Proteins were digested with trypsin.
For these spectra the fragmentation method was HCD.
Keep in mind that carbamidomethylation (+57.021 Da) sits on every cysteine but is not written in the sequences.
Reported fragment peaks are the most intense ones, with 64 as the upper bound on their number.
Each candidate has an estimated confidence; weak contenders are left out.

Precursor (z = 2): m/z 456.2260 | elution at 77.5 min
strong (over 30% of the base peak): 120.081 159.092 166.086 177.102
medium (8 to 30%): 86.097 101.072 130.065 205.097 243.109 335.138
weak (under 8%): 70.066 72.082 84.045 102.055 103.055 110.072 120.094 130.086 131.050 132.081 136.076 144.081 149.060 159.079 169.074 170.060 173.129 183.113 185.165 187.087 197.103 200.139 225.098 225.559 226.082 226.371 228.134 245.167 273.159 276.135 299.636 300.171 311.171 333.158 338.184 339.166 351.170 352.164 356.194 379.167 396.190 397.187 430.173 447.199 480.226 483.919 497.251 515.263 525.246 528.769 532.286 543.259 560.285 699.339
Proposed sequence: GFQNLWF
Est. probability: 0.90
PTMs: none; Molecular formula: C46H58N10O10; Monoisotopic mass: 910.4337 Da; Error: +4.1 ppm; Bonds covered: 5 of 6; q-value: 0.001; Specificity: one end was not made by the enzyme
What each peak is:
ion	m/z
immonium F	120.081
immonium W	159.092
y1	166.086
a2	177.102
immonium L/I	86.097
immonium Q	101.072
int QN	243.109
b2	205.097
b2-H2O	187.087
immonium Q-NH3	84.045
int NL-CO	200.139
int QNL	356.194
b5	560.285
int NL	228.134
int FQ	276.135
b4	447.199
b3	333.158
y2	352.164
b4-NH3	430.173
b5-NH3	543.259
a5	532.286
int LW	300.171